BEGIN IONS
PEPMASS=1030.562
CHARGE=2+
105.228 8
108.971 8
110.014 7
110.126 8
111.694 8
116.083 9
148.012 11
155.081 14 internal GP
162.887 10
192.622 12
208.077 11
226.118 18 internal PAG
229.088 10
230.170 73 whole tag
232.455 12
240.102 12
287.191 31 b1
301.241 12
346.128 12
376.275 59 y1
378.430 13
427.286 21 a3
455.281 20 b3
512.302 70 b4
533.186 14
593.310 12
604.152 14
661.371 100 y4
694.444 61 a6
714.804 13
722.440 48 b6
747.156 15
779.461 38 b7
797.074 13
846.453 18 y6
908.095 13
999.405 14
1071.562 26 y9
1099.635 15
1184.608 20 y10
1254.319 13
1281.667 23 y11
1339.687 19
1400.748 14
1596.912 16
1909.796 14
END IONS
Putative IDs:
- [TMT6plex]-GPAGPIGPP[Oxidation]GPAGQP[Oxidation]GDK[TMT6plex] (confidence 0.75)

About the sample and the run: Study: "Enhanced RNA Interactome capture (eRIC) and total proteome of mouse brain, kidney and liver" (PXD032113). The biological material was derived from Mus musculus. Proteins were digested with trypsin. The measurements were made on Orbitrap Fusion Lumos.